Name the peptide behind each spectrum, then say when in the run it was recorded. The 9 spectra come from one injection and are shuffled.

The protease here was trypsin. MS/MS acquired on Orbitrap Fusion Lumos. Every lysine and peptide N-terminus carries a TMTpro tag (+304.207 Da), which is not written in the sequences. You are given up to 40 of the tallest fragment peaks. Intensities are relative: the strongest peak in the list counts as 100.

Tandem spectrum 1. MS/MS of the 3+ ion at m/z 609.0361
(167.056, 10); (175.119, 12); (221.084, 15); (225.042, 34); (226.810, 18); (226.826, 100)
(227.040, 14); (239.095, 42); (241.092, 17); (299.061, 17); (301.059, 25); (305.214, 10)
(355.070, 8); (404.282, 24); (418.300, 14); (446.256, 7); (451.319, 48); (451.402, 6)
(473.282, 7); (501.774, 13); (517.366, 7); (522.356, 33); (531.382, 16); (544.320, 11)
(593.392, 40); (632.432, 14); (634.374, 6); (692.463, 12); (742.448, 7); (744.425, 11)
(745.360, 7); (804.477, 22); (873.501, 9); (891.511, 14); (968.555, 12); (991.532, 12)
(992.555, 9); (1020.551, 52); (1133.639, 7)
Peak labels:
451.32  y1
522.36  y2
593.39  y3
692.46  y4
418.30  b1
531.38  b2
632.43  b3
804.48  b5
891.51  b6
1020.55  b7
1133.64  b8
873.50  b6-H2O
992.56  a7
305.21  cleaved tag
Possible sequences:
* ILTGDSELVAAK [confident]
Elution time: 74.0 minutes

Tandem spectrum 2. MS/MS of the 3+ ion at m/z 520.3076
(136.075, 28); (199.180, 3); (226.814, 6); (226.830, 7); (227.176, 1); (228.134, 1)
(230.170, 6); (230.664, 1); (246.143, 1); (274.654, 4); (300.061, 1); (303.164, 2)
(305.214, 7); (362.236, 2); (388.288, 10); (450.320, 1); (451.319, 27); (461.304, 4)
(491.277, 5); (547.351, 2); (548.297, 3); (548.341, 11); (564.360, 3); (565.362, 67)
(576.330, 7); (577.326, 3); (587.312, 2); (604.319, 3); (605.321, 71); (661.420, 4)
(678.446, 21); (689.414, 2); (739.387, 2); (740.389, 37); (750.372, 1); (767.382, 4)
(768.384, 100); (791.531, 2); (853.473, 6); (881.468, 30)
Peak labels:
451.32  y1
565.36  y2
678.45  y3
791.53  y4
362.24  b1
491.28  b2
548.30  b3
605.32  b4
768.38  b5
881.47  b6
547.35  y2-H2O
548.34  y2-NH3
661.42  y3-NH3
587.31  b4-H2O
750.37  b5-H2O
577.33  a4
740.39  a5
853.47  a6
199.18  int LL-CO
227.18  int LL
228.13  int LN
136.08  immonium Y
305.21  cleaved tag
Possible sequences:
* GEGGYLLNK [confident]
Elution time: 60.5 minutes

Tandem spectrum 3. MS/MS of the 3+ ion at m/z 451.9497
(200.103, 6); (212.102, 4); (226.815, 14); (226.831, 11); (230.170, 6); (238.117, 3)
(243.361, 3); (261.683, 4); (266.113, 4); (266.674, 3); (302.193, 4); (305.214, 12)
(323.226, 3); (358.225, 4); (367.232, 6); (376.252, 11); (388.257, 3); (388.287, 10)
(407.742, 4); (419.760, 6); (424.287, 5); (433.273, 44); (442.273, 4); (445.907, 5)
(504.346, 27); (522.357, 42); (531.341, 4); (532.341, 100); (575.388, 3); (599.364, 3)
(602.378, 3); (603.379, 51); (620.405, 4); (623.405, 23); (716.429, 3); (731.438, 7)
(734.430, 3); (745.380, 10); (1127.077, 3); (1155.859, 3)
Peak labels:
522.36  y2
261.68  y2++
623.41  y3
376.25  b1
433.27  b2
532.34  b3
603.38  b4
731.44  b5
734.43  y4-NH3
367.23  y4-H2O++
504.35  a3
575.39  a4
200.10  int AQ
305.21  cleaved tag
Possible sequences:
* AGVAQTAK [confident]
Elution time: 39.5 minutes

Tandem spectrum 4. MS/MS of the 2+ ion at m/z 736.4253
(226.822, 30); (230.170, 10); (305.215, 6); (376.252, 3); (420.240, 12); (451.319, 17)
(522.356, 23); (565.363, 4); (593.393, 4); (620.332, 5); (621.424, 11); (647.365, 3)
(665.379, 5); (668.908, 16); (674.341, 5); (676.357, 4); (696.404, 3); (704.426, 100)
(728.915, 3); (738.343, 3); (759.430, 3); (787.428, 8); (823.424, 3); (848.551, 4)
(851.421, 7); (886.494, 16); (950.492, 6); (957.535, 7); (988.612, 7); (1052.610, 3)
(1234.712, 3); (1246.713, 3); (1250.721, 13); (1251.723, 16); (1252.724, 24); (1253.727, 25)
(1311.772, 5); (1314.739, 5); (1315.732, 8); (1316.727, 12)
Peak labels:
451.32  y1
522.36  y2
621.42  y3
848.55  y5
1052.61  y7
420.24  b1
738.34  b4
851.42  b5
950.49  b6
988.61  y7-CH4SO
674.34  b4-CH4SO
787.43  b5-CH4SO
886.49  b6-CH4SO
957.54  b7-CH4SO
823.42  a5
704.43  precursor-CH4SO++
305.22  cleaved tag
Possible sequences:
* DGM(ox)NLVAK [confident]
Elution time: 49.4 minutes

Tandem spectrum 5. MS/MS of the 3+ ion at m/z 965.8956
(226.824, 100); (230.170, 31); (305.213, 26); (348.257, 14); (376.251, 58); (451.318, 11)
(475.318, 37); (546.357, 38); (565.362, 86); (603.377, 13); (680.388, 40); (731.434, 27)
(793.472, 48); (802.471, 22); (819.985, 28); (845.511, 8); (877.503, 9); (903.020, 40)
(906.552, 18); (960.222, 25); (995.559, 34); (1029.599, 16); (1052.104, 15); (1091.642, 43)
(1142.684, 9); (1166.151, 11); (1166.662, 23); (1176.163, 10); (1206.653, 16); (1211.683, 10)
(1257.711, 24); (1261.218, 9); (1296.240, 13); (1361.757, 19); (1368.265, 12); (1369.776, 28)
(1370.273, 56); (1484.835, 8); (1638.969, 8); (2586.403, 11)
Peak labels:
451.32  y1
565.36  y3
680.39  y4
793.47  y5
906.55  y6
1091.64  y8
1206.65  y9
1638.97  y10
819.99  y10++
877.50  y11++
376.25  b1
475.32  b2
546.36  b3
603.38  b4
731.43  b5
802.47  b6
1029.60  b8
1142.68  b9
1257.71  b10
845.51  b11++
903.02  b12++
995.56  b14++
1052.10  b15++
1166.15  b17++
1166.66  y17-H2O++
348.26  a1
960.22  precursor-NH3+++
305.21  cleaved tag
Possible sequences:
* AVAGQANLLDKDGQIIDGGK [confident]
Elution time: 70.3 minutes

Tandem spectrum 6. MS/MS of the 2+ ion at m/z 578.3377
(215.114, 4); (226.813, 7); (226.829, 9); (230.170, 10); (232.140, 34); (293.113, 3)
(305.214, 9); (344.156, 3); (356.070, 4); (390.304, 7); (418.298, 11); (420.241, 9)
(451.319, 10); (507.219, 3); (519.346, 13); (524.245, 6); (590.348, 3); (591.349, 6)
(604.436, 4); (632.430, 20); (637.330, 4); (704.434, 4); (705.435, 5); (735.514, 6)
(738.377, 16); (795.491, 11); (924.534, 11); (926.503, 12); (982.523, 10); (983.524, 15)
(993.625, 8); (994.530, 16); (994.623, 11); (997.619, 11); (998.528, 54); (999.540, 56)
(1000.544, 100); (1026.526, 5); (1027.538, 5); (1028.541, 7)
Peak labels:
232.14  y2
524.25  y4
637.33  y5
738.38  y6
418.30  b1
519.35  b2
632.43  b3
795.49  b4
924.53  b5
215.11  y2-NH3
344.16  y3-NH3
507.22  y4-NH3
390.30  a1
604.44  a3
305.21  cleaved tag
Possible sequences:
* ITLYEGR [confident]
Elution time: 57.3 minutes

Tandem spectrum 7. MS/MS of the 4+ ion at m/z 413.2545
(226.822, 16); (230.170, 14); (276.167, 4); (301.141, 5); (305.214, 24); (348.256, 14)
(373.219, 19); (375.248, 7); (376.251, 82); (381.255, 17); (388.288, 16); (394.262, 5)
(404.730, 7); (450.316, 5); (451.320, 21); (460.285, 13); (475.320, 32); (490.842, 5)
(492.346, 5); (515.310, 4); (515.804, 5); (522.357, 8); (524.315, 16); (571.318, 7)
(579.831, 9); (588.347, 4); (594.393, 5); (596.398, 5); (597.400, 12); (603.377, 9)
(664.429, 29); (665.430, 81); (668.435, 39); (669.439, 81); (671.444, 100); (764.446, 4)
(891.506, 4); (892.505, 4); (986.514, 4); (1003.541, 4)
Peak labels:
276.17  y2
373.22  y3
460.29  y5++
524.32  y6++
588.35  y7++
376.25  b1
475.32  b2
603.38  b3
394.26  y4-H2O++
515.31  y6-H2O++
515.80  y6-NH3++
579.83  y7-NH3++
348.26  a1
305.21  cleaved tag
Possible sequences:
* AVQQNKPTR [confident]
Elution time: 31.4 minutes

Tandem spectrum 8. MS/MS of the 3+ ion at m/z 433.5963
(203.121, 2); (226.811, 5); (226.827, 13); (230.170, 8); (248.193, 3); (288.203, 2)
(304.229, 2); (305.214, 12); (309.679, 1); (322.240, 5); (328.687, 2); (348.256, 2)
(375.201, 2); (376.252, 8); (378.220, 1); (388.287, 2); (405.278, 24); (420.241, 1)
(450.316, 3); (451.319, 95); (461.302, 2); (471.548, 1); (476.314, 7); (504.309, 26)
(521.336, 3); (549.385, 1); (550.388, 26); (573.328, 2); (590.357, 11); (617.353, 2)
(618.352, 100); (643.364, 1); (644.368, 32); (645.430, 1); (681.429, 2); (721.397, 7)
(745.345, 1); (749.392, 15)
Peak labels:
451.32  y1
550.39  y2
681.43  y3
376.25  b1
504.31  b3
618.35  b4
749.39  b5
348.26  a1
405.28  a2
476.31  a3
590.36  a4
721.40  a5
305.21  cleaved tag
Possible sequences:
* AGANMVK [confident]
Elution time: 46.5 minutes

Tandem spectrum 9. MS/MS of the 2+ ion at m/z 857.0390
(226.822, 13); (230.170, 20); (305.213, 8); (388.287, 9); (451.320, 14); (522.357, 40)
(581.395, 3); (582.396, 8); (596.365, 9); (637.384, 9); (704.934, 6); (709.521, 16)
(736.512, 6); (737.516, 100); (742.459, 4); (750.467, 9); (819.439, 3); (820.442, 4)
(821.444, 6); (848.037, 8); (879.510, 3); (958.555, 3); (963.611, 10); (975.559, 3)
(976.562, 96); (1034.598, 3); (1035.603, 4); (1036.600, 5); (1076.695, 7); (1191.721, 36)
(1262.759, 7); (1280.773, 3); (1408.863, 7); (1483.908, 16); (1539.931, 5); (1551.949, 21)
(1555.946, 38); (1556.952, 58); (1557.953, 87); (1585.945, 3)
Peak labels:
451.32  y1
522.36  y2
637.38  y3
750.47  y4
879.51  y5
976.56  y6
737.52  b1
963.61  b3
1076.70  b4
1191.72  b5
596.37  b5++
1262.76  b6
958.56  y6-H2O
709.52  a1
848.04  precursor-H2O++
305.21  cleaved tag
Possible sequences:
* KPELDAK [confident]
Elution time: 50.7 minutes